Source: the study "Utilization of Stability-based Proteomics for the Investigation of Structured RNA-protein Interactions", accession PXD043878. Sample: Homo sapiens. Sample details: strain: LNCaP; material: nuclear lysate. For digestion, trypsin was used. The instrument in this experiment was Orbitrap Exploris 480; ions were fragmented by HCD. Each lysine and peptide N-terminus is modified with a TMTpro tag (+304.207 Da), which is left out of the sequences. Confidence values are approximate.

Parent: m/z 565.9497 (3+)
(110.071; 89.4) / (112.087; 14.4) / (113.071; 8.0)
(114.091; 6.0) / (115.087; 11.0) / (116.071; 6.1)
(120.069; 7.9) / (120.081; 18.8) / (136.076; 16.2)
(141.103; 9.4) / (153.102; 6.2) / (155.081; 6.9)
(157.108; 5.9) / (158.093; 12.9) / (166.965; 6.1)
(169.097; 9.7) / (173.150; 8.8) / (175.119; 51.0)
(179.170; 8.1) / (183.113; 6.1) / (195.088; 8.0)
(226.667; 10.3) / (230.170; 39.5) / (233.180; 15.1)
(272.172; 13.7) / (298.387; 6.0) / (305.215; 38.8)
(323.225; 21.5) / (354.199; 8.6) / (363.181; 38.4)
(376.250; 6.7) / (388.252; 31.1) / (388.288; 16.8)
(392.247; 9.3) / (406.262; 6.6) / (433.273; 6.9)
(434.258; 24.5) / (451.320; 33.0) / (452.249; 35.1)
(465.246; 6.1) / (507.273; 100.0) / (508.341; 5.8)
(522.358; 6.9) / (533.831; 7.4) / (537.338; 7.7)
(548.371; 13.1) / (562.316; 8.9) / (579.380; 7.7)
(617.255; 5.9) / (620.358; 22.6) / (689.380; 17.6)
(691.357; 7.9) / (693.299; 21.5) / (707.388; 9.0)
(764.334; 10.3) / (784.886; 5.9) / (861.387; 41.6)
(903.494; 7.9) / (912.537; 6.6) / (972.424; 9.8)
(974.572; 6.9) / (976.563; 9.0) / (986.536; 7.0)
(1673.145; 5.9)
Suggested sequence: SDISQPASQDGMR (prob. 99%)
Chemical formula: C62[13C]7H115N19[15N]2O26S | Calculated monoisotopic mass: 1694.8218 Da | Error: +3.2 ppm | Share of listed intensity explained: 39% | Cleavages seen: 9 of 12 | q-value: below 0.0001 | Protein match: Formin-binding protein 4 (FNBP4, Q8N3X1) | Species: Homo sapiens | Measured neutral mass: 1694.827 Da | Residues the ladder does not order: S8-D10, G11-M12
Peak identities: imm(R-NH3) (112.087); y1-H2O (157.108); y1-NH3 (158.093); y1 (175.119); intact tag (305.215); y3 (363.181); b1 (392.247); b2 (507.273); b3 (620.358); b4-H2O (689.380); y6 (693.299); b4 (707.388); y7 (764.334); y8 (861.387); y9-NH3 (972.424)